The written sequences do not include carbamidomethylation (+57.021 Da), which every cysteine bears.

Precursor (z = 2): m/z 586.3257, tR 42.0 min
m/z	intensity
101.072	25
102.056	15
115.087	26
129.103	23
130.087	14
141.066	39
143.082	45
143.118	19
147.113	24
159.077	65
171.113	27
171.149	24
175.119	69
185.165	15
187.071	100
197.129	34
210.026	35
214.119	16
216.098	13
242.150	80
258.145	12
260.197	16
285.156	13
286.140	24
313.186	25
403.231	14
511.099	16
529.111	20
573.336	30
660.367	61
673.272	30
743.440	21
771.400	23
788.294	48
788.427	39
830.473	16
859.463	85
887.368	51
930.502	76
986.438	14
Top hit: AAVAAQSGILDR
Confidence: 0.99
Modified residues: none; Formula: C49H86N16O17; Calculated monoisotopic mass: 1170.6357 Da; Precursor error: +1.0 ppm; Backbone bonds with an ion: 8 of 11; Organism: Homo sapiens; Precursor neutral mass: 1170.637 Da
Identified fragments: 859.46: y8 | 242.15: b3 | 930.50: y9 | 175.12: y1 | 660.37: y6 | 143.08: b2 | 788.43: y7 | 573.34: y5 | 171.11: AV internal | 115.09: a2 | 313.19: b4 | 101.07: immonium Q | 771.40: y7-NH3 | 143.12: AV-CO internal | 403.23: y3 | 216.10: QS internal | 258.15: SGI internal

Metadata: The sample derives from Homo sapiens. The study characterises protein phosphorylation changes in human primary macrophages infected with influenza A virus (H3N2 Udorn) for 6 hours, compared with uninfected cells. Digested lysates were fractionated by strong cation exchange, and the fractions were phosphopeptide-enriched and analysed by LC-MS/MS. Recorded for this sample: material: primary macrophages; treatment: uninfected; time: 6 h; extract: phosphopeptide enrichment (iron affinity); method: Q Exactive positive DDA top10 HCD, 110 min gradient. Precursors were fragmented using HCD.